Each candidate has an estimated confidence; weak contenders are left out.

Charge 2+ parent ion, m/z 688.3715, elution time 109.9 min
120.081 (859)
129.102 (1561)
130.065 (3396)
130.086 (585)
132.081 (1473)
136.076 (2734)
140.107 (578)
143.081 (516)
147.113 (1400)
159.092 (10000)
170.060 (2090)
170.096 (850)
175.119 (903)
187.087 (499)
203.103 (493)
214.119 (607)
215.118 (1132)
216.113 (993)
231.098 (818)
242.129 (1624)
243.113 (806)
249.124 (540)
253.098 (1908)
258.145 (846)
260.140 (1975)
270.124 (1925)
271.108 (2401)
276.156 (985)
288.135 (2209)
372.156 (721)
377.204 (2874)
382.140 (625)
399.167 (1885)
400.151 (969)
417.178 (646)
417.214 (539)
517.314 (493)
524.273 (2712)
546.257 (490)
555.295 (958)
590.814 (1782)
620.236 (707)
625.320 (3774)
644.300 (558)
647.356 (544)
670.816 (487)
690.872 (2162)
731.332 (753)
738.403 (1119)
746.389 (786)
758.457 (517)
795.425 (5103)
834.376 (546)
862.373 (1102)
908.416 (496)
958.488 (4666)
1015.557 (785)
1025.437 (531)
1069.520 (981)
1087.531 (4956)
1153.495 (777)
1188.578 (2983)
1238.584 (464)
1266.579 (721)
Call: AAAFEQLQK[+56.0262]WK, likely, 75%
Peak labels: imm. F = 120.081, y(1)-H2O = 129.102, y(1)-NH3 = 130.086, b(2) = 143.081, y(1) = 147.113, imm. W = 159.092, b(3) = 214.119, y(3) = 517.314, y(5) = 758.457, y(7) = 1015.557

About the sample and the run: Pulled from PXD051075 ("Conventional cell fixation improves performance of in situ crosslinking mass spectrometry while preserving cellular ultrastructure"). Species in the dataset: Escherichia coli and Homo sapiens. Proteins were subjected to digestion with trypsin. Precursors were fragmented using HCD; instrument: Orbitrap Eclipse.